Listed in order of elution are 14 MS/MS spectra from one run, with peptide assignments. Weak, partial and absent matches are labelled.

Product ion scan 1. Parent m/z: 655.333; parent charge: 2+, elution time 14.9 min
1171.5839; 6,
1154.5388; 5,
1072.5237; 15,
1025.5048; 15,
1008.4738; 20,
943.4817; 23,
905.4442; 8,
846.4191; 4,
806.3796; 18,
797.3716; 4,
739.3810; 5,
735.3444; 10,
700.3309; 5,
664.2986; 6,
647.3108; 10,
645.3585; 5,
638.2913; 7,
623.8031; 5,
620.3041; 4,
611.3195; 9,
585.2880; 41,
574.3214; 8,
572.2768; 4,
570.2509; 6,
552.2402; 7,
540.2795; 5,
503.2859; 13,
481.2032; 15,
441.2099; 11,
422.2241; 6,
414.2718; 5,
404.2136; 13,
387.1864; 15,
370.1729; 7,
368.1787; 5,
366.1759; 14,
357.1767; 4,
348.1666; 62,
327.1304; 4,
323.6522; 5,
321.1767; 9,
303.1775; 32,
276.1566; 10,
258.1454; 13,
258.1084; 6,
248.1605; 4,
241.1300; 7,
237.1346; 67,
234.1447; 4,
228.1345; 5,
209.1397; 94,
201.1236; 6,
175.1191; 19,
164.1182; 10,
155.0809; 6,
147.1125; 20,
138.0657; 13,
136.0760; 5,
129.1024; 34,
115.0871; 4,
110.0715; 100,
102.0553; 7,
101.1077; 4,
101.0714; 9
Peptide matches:
* HVEPSNAAVQEK selected as M+1 (99%)
Order not shown by the fragments: S5-N6
Ion assignments:
147.1125 → y1
276.1566 → y2
404.2136 → y3
503.2859 → y4
574.3214 → y5
645.3585 → y6
846.4191 → y8
943.4817 → y9
1072.5237 → y10
1171.5839 → y11
237.1346 → b2
366.1759 → b3
664.2986 → b6
735.3444 → b7
368.1787 → b7++
806.3796 → b8
905.4442 → b9
129.1024 → y1-H2O
258.1454 → y2-H2O
387.1864 → y3-NH3
348.1666 → b3-H2O
323.6522 → b6-H2O++
209.1397 → a2
228.1345 → internal VQ
258.1084 → internal QE
357.1767 → internal VQE
370.1729 → internal PSNA
441.2099 → internal PSNAA
540.2795 → internal PSNAAV
101.0714 → Q immonium
101.1077 → K immonium
102.0553 → E immonium
110.0715 → H immonium

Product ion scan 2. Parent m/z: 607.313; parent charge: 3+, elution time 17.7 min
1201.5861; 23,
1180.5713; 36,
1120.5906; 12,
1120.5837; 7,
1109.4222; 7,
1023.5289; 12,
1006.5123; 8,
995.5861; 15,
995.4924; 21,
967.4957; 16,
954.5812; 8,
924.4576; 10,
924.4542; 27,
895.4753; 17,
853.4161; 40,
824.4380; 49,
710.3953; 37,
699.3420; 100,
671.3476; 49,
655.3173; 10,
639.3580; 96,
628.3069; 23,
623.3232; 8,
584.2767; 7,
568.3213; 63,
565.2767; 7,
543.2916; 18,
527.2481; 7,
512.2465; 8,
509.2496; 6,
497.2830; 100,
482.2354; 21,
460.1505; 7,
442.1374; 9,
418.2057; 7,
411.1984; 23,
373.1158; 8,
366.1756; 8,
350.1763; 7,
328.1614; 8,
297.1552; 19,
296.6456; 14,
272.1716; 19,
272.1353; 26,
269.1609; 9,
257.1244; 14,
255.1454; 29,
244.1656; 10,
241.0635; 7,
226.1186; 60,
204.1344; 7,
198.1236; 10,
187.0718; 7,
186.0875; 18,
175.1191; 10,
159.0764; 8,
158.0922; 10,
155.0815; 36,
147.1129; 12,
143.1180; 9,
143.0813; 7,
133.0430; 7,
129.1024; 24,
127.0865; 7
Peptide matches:
* RDPGTTAPGAANAAAPQPR selected as M+1 (99%)
Order not shown by the fragments: R1-D2, P3-T6, P16-Q17
Ion assignments:
175.1191 → y1
272.1716 → y2
497.2830 → y4
568.3213 → y5
639.3580 → y6
710.3953 → y7
824.4380 → y8
895.4753 → y9
1023.5289 → y11
1120.5837 → y12
272.1353 → b2
628.3069 → b6
699.3420 → b7
350.1763 → b7++
853.4161 → b9
924.4542 → b10
995.4924 → b11
1180.5713 → b13
158.0922 → y1-NH3
255.1454 → y2-NH3
1006.5123 → y11-NH3
509.2496 → b5-H2O
418.2057 → b9-H2O++
671.3476 → a7
967.4957 → a11
127.0865 → internal PG-CO
143.0813 → internal AA
155.0815 → internal PG
159.0764 → internal GT
186.0875 → internal AN
198.1236 → internal PQ-CO
226.1186 → internal PQ
257.1244 → internal AAN
297.1552 → internal APQ
328.1614 → internal AANA
411.1984 → internal PGAAN
482.2354 → internal PGAANA

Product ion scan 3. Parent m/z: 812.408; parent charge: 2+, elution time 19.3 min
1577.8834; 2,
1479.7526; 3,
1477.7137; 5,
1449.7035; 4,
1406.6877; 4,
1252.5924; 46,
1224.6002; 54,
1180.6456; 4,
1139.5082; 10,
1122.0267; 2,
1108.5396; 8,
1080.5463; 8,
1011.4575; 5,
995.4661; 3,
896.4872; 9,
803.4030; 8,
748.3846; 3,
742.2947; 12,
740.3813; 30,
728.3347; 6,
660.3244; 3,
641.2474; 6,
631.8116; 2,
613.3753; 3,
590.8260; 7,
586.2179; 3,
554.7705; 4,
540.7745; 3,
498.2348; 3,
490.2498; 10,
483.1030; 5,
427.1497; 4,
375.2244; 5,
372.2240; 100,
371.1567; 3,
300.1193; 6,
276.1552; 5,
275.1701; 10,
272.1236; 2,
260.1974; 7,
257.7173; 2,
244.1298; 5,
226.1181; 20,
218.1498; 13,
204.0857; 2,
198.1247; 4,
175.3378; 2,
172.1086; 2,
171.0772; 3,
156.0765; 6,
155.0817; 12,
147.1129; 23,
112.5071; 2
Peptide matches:
* GSP(+15.99)GEAGRPGEAGLPGAK (70%)
Ion assignments:
147.1129 → y1
218.1498 → y2
275.1701 → y3
372.2240 → y4
613.3753 → y7
896.4872 → y10
1180.6456 → y13
590.8260 → y13++
1479.7526 → y16
740.3813 → y16++
728.3347 → b8
1011.4575 → b11
1139.5082 → b13
1252.5924 → b14
1477.7137 → b17
1224.6002 → a14
1449.7035 → a17
803.4030 → precursor-H2O++
155.0817 → internal PG
171.0772 → internal P(+15.99)G
226.1181 → internal PGA
300.1193 → internal P(+15.99)GE
371.1567 → internal P(+15.99)GEA

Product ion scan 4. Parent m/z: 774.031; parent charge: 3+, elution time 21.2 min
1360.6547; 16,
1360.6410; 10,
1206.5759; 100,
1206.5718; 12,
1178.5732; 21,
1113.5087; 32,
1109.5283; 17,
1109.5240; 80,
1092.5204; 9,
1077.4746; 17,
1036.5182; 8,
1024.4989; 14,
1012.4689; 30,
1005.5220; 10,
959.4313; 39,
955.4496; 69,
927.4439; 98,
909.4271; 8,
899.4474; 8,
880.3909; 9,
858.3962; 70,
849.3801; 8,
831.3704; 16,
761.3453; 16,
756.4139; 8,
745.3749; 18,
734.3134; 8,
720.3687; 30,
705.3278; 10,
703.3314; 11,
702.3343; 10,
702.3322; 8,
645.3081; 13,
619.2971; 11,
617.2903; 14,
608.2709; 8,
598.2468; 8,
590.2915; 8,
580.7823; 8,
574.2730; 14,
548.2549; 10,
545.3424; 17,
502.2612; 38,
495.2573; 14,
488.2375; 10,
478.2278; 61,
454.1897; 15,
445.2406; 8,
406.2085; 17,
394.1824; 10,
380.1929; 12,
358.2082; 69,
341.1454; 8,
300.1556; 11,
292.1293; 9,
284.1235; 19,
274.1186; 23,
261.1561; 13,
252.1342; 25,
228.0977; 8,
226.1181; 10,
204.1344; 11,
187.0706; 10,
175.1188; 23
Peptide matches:
* GEPGPQGHAGAPGPPGPPGSN(+0.98)GSPGGK selected as M+1 (90%)
Order not shown by the fragments: G1-E2, P5-A9, G10-A11, P12-G13, G19-S20, G26-K27
Ion assignments:
204.1344 → y2
261.1561 → y3
358.2082 → y4
445.2406 → y5
502.2612 → y6
617.2903 → y7
761.3453 → y9
858.3962 → y10
955.4496 → y11
478.2278 → y11++
1012.4689 → y12
1109.5240 → y13
1206.5759 → y14
1360.6547 → y16
187.0706 → b2
284.1235 → b3
341.1454 → b4
831.3704 → b9
959.4313 → b11
1113.5087 → b13
645.3081 → b15-H2O++
226.1181 → internal PQ
252.1342 → internal PGP
380.1929 → internal PGPQ
394.1824 → internal QGHA
406.2085 → internal PGPPG
548.2549 → internal PQGHAG
574.2730 → internal PGPQGH

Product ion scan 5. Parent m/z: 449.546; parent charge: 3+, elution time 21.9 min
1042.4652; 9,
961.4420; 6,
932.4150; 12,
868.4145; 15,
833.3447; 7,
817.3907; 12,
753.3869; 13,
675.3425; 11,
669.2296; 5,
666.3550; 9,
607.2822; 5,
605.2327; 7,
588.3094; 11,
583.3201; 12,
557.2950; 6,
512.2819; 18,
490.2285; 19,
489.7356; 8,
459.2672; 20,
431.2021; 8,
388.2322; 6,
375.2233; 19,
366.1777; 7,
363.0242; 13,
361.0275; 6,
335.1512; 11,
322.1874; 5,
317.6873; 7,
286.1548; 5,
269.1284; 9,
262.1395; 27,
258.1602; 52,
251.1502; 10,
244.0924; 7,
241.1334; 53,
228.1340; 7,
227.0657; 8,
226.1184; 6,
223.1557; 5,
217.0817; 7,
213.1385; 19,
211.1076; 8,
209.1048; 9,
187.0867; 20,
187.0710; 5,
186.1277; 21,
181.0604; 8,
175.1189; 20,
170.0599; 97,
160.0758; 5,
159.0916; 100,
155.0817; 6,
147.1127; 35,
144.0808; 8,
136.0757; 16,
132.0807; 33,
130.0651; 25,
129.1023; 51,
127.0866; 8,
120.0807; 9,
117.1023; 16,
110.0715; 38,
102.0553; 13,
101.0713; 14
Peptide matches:
* WVQDSM(+15.99)AHLDK selected as M+1 (99%)
Order not shown by the fragments: W1-V2, S5-M6
Ion assignments:
147.1127 → y1
262.1395 → y2
375.2233 → y3
512.2819 → y4
583.3201 → y5
817.3907 → y7
932.4150 → y8
286.1548 → b2
129.1023 → y1-H2O
666.3550 → y6-CH4SO
753.3869 → y7-CH4SO
868.4145 → y8-CH4SO
1042.4652 → y9-H2O
258.1602 → a2
322.1874 → internal AHL
366.1777 → internal HLD
101.0713 → Q immonium
110.0715 → H immonium
159.0916 → W immonium

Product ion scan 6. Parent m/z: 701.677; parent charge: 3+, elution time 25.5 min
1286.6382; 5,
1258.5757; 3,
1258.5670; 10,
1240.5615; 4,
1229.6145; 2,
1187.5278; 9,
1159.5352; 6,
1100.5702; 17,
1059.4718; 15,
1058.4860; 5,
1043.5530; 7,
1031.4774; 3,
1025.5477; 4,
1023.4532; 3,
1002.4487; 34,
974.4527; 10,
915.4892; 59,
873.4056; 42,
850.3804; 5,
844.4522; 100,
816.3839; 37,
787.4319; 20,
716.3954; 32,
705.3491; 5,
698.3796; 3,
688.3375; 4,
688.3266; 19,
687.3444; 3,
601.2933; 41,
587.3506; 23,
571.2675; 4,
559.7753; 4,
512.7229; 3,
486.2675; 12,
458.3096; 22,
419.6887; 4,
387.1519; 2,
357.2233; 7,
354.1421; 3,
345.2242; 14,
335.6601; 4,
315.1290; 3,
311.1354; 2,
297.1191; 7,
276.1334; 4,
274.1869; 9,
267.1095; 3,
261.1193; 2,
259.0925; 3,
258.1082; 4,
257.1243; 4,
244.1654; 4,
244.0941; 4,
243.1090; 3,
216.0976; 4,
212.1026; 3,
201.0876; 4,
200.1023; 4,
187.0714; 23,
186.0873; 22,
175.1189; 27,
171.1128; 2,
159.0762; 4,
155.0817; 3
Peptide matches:
* RVTEDSQGEGQAGAEELAVR selected as M+1 (99%)
Order not shown by the fragments: R1-T3
Ion assignments:
175.1189 → y1
274.1869 → y2
345.2242 → y3
458.3096 → y4
587.3506 → y5
716.3954 → y6
787.4319 → y7
844.4522 → y8
915.4892 → y9
1043.5530 → y10
1100.5702 → y11
1229.6145 → y12
1286.6382 → y13
357.2233 → b3
486.2675 → b4
601.2933 → b5
688.3266 → b6
816.3839 → b7
873.4056 → b8
1002.4487 → b9
1059.4718 → b10
1187.5278 → b11
1258.5670 → b12
698.3796 → y6-H2O
335.6601 → b6-H2O++
1240.5615 → b12-H2O
974.4527 → a9
1031.4774 → a10
1159.5352 → a11
159.0762 → internal GE-CO
171.1128 → internal AV
186.0873 → internal QG
187.0714 → internal GE
200.1023 → internal QA
201.0876 → internal AE
216.0976 → internal SQ
244.0941 → internal GEG
257.1243 → internal GQA
258.1082 → internal GAE
259.0925 → internal EE
297.1191 → internal QGE-H2O
315.1290 → internal QGE
387.1519 → internal GAEE

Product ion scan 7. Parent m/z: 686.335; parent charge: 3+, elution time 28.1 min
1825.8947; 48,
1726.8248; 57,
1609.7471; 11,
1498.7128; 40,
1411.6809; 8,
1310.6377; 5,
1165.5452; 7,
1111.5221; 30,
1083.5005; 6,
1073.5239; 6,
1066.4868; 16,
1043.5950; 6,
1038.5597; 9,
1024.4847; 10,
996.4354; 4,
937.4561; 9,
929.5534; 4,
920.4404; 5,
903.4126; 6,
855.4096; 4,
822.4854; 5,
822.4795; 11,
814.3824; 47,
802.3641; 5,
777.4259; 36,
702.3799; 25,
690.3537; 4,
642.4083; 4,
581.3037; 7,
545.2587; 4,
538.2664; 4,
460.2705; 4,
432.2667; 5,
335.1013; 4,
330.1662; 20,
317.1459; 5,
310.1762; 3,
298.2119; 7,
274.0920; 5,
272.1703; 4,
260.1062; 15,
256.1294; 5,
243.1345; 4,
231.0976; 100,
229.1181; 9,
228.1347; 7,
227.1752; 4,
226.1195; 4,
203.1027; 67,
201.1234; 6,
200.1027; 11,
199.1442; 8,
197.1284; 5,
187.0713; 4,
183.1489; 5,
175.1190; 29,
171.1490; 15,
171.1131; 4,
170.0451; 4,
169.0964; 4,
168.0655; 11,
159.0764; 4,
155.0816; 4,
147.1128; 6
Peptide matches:
* TEVVESTQVYTEEETRR selected as M+1 (99%)
Order not shown by the fragments: T1-E2, Q8-V9, T11-E12, T15-R16
Ion assignments:
175.1190 → y1
432.2667 → y3
690.3537 → y5
920.4404 → y7
1083.5005 → y8
1310.6377 → y10
1411.6809 → y11
1498.7128 → y12
814.3824 → y13++
1726.8248 → y14
1825.8947 → y15
231.0976 → b2
330.1662 → b3
802.3641 → y6-NH3
903.4126 → y7-NH3
1066.4868 → y8-NH3
1165.5452 → y9-NH3
1609.7471 → y13-H2O
855.4096 → y14-NH3++
203.1027 → a2
171.1490 → internal VV-CO
199.1442 → internal VV
201.1234 → internal EV-CO
228.1347 → internal QV
229.1181 → internal EV
317.1459 → internal STQ

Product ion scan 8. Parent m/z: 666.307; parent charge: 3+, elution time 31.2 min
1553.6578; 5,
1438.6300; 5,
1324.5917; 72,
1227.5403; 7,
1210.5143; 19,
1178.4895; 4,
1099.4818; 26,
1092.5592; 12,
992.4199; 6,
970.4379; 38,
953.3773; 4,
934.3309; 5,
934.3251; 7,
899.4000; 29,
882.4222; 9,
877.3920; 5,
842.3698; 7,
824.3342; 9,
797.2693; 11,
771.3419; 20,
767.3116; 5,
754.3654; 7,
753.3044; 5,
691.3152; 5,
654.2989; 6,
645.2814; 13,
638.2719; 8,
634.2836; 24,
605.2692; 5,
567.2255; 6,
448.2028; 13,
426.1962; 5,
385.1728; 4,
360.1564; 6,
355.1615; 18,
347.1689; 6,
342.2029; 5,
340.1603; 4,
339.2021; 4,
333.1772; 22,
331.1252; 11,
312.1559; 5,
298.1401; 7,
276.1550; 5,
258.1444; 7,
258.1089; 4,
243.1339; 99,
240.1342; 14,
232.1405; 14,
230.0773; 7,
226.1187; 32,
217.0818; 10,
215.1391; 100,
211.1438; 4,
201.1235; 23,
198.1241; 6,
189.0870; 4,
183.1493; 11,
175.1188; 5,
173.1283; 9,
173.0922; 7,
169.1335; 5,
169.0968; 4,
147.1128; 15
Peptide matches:
* LEVTDNPQEAGAHWDGEK selected as M+1 (99%)
Order not shown by the fragments: L1-E2, G11-A12
Ion assignments:
147.1128 → y1
276.1550 → y2
333.1772 → y3
448.2028 → y4
634.2836 → y5
771.3419 → y6
899.4000 → y8
970.4379 → y9
1099.4818 → y10
1227.5403 → y11
1324.5917 → y12
1438.6300 → y13
1553.6578 → y14
877.3920 → y16++
243.1339 → b2
342.2029 → b3
258.1444 → y2-H2O
1210.5143 → y11-NH3
605.2692 → y11-H2O++
215.1391 → a2
173.1283 → internal VT-CO
189.0870 → internal TD-CO
198.1241 → internal PQ-CO
201.1235 → internal VT
217.0818 → internal TD
226.1187 → internal PQ
230.0773 → internal DN
258.1089 → internal QE
331.1252 → internal TDN
340.1603 → internal NPQ
355.1615 → internal PQE
426.1962 → internal PQEA

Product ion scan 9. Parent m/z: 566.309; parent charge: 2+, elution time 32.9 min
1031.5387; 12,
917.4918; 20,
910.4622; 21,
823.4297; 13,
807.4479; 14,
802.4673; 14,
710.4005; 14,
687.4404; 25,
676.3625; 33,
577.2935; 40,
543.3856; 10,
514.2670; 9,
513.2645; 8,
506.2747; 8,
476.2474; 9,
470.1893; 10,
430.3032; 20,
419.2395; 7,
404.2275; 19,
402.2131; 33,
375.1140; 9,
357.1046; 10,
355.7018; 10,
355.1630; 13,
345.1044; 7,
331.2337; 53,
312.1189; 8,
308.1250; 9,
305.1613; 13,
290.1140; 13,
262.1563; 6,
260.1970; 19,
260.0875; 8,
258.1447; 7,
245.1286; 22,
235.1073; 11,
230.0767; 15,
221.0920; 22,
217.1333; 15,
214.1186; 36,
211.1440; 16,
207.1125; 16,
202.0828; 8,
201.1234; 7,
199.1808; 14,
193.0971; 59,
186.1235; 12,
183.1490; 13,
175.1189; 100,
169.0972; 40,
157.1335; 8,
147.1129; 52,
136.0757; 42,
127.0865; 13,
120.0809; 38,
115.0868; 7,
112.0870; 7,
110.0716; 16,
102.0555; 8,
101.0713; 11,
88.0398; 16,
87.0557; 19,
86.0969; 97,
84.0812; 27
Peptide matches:
* VNDDGSLVALK selected as M+1 (99%)
Order not shown by the fragments: G5-S6
Ion assignments:
147.1129 → y1
260.1970 → y2
331.2337 → y3
430.3032 → y4
543.3856 → y5
687.4404 → y7
802.4673 → y8
917.4918 → y9
1031.5387 → y10
214.1186 → b2
312.1189 → b3-NH3
186.1235 → a2
258.1447 → internal GSL
260.0875 → internal DGS
345.1044 → internal NDD
375.1140 → internal DDGS
84.0812 → K-NH3 immonium
86.0969 → L/I immonium
87.0557 → N immonium
88.0398 → D immonium

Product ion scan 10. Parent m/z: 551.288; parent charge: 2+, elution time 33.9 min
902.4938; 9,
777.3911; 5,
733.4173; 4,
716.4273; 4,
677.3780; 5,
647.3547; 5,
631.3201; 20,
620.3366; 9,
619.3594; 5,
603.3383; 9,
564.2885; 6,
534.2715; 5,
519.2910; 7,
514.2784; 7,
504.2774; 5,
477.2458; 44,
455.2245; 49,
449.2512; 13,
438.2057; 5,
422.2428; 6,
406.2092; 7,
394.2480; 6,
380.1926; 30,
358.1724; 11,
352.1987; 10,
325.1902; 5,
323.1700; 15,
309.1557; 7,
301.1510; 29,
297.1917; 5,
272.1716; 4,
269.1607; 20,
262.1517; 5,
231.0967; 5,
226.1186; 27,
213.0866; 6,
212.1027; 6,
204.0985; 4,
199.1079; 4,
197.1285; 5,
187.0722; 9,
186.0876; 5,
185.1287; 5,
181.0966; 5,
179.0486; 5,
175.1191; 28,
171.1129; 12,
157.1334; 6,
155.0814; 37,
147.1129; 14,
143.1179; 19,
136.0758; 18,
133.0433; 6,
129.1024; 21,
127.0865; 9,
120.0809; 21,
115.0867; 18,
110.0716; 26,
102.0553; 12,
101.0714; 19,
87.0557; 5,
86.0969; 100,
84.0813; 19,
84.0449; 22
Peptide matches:
* GLPGPPGAPGPQG (99%)
Termini: one end was not made by the enzyme
Order not shown by the fragments: G1-L2, P3-G4, G7-A8, Q12-G13
Ion assignments:
204.0985 → y2
301.1510 → y3
358.1724 → y4
455.2245 → y5
777.3911 → y9
171.1129 → b2
325.1902 → b4
422.2428 → b5
519.2910 → b6
647.3547 → b8
186.0876 → y2-H2O
187.0722 → y2-NH3
438.2057 → y5-NH3
143.1179 → a2
297.1917 → a4
394.2480 → a5
619.3594 → a8
226.1186 → internal PGA
309.1557 → internal GPPG
323.1700 → internal PPGA
380.1926 → internal PGPQ
406.2092 → internal PGPPG
477.2458 → internal PGPPGA
84.0449 → Q-NH3 immonium
86.0969 → L/I immonium
101.0714 → Q immonium

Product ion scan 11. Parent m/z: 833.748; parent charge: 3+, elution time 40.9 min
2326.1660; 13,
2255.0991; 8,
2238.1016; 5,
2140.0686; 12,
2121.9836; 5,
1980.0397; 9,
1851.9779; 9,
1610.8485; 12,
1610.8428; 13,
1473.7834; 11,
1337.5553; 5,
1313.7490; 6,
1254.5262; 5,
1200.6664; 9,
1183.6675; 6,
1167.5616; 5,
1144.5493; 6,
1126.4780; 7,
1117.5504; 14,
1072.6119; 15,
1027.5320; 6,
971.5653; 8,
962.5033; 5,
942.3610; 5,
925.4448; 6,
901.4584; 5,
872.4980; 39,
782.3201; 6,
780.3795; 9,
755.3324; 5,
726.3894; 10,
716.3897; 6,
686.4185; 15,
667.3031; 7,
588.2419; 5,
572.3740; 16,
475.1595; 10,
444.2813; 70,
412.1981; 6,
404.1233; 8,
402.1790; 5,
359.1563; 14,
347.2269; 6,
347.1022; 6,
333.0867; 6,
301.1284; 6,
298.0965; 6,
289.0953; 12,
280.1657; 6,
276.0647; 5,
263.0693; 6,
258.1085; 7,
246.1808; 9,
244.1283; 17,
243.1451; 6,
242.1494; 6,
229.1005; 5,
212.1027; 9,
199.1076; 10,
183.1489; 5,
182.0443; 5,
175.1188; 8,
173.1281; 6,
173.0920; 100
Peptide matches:
* TAADC(+57.02)GALQHC(+57.02)LQTVWNKPTVK selected as M+1 (99%)
Order not shown by the fragments: T1-A2, G6-A7, L8-Q9, V21-K22
Ion assignments:
246.1808 → y2
347.2269 → y3
444.2813 → y4
572.3740 → y5
686.4185 → y6
872.4980 → y7
971.5653 → y8
1072.6119 → y9
1200.6664 → y10
1313.7490 → y11
1473.7834 → y12
1610.8485 → y13
1851.9779 → y15
1980.0397 → y17
2140.0686 → y18
2255.0991 → y19
173.0920 → b2
244.1283 → b3
359.1563 → b4
755.3324 → b14-H2O++
1167.5616 → b21-H2O++
199.1076 → internal PT
242.1494 → internal LQ
243.1451 → internal NK
258.1085 → internal AAD
276.0647 → internal DC(+57.02)
289.0953 → internal C(+57.02)GA
298.0965 → internal HC(+57.02)
301.1284 → internal WN
333.0867 → internal DC(+57.02)G
347.1022 → internal ADC(+57.02)
402.1790 → internal C(+57.02)LQ
404.1233 → internal ADC(+57.02)G

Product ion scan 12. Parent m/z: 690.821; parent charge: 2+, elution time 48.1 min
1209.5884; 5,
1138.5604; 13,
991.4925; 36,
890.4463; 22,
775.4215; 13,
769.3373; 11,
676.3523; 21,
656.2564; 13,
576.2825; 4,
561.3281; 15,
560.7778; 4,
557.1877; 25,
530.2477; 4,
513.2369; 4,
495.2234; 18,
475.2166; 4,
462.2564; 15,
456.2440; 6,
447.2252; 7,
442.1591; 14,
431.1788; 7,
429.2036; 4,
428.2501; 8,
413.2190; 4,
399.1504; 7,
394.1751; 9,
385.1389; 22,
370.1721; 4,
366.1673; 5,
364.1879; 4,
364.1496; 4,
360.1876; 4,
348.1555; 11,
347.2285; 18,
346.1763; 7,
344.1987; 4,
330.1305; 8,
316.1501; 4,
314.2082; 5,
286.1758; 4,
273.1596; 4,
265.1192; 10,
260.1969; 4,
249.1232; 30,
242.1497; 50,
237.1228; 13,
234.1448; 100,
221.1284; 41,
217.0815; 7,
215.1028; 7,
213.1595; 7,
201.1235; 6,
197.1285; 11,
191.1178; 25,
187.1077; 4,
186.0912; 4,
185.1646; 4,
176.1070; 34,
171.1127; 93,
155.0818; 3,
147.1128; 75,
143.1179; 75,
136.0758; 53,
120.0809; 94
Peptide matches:
* FTYTVLVDGC(+47.98)SK (80%)
Ion assignments:
147.1128 → y1
234.1448 → y2
385.1389 → y3
442.1591 → y4
557.1877 → y5
656.2564 → y6
769.3373 → y7
249.1232 → b2
513.2369 → b4
394.1751 → b3-H2O
495.2234 → b4-H2O
221.1284 → a2
185.1646 → internal VL-CO
187.1077 → internal VD-CO
201.1235 → internal TV
213.1595 → internal VL
215.1028 → internal VD
237.1228 → internal TY-CO
265.1192 → internal TY
314.2082 → internal TVL
346.1763 → internal YTV-H2O
348.1555 → internal TYT-H2O
364.1879 → internal YTV
366.1673 → internal TYT
120.0809 → F immonium
136.0758 → Y immonium

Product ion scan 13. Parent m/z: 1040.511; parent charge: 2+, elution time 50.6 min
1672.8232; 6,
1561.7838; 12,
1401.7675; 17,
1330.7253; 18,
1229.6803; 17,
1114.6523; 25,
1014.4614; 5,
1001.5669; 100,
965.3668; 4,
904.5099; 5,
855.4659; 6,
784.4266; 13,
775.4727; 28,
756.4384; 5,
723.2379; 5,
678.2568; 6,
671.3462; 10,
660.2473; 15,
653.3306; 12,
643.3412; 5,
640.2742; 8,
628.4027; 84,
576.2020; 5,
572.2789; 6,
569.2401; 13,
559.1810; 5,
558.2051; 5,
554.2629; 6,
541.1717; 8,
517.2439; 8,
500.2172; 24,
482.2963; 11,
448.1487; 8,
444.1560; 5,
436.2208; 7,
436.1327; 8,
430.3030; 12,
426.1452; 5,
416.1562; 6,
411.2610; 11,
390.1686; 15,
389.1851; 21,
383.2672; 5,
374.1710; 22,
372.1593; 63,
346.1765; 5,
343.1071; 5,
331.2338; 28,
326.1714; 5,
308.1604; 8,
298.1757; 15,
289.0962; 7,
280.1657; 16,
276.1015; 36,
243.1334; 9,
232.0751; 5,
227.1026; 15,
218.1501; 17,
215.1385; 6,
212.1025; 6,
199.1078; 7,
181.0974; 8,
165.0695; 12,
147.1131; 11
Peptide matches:
* ELM(+15.99)QC(+57.02)ATDLPEFPTVLAK selected as M+1 (99%)
Order not shown by the fragments: E1-L2, P13-T14
Ion assignments:
147.1131 → y1
218.1501 → y2
331.2338 → y3
430.3030 → y4
628.4027 → y6
775.4727 → y7
904.5099 → y8
1001.5669 → y9
1114.6523 → y10
1229.6803 → y11
1330.7253 → y12
1401.7675 → y13
1561.7838 → y14
243.1334 → b2
390.1686 → b3
678.2568 → b5
965.3668 → b8
1672.8232 → y15-NH3
326.1714 → b3-CH4SO
372.1593 → b3-H2O
500.2172 → b4-H2O
660.2473 → b5-H2O
1014.4614 → b9-CH4SO
215.1385 → a2
181.0974 → internal PT-H2O
199.1078 → internal PT
227.1026 → internal PE
232.0751 → internal C(+57.02)A
276.1015 → internal M(+15.99)Q
280.1657 → internal PTV-H2O
289.0962 → internal QC(+57.02)
298.1757 → internal PTV
346.1765 → internal FPT
374.1710 → internal PEF
389.1851 → internal LM(+15.99)Q
411.2610 → internal PTVL
436.1327 → internal M(+15.99)QC(+57.02)
448.1487 → internal C(+57.02)ATD
482.2963 → internal PTVLA

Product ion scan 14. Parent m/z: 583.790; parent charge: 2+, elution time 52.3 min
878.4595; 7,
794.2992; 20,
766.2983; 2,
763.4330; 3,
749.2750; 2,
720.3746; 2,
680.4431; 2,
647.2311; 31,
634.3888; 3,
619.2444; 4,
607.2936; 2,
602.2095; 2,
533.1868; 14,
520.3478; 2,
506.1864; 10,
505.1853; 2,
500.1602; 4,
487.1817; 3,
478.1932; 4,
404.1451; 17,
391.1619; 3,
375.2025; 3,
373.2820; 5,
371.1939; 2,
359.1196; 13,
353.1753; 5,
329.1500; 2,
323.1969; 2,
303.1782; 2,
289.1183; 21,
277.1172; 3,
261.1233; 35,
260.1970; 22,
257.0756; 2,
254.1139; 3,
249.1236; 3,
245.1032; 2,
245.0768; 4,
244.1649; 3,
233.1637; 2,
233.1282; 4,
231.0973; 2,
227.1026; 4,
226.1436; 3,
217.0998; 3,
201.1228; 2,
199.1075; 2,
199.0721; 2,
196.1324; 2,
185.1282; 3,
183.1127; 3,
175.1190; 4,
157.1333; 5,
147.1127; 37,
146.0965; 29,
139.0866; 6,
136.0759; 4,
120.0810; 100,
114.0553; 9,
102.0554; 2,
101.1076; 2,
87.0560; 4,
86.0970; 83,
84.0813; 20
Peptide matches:
* (+26.02)-FDDENFILK (90%)
Order not shown by the fragments: F1-D2
Ion assignments:
147.1127 → y1
260.1970 → y2
373.2820 → y3
520.3478 → y4
634.3888 → y5
763.4330 → y6
878.4595 → y7
289.1183 → b2
404.1451 → b3
533.1868 → b4
647.2311 → b5
794.2992 → b6
146.0965 → a1
261.1233 → a2
245.0768 → internal DE
359.1196 → internal DEN
375.2025 → internal NFI
391.1619 → internal ENF
506.1864 → internal DENF
84.0813 → K-NH3 immonium
86.0970 → L/I immonium
87.0560 → N immonium
101.1076 → K immonium
102.0554 → E immonium
120.0810 → F immonium

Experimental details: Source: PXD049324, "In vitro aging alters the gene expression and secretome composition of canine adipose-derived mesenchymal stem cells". Material from Canis lupus familiaris was analysed. The study asks how in vitro aging (serial passaging) of canine adipose-derived mesenchymal stem cells changes their gene expression and secretome. Conditioned serum-free medium was collected from cells of six donors at passages 3 and 6 and analysed by LC-MS/MS proteomics. The sample: strain: adipose-derived mesenchymal stem cells; material: secretome (conditioned culture medium); health: healthy donor; medium: serum-free DMEM low glucose, 48 h; extract: TCA/deoxycholate protein precipitation, trypsin digest. The proteins underwent trypsin digestion. Source instrument: Q Exactive Plus.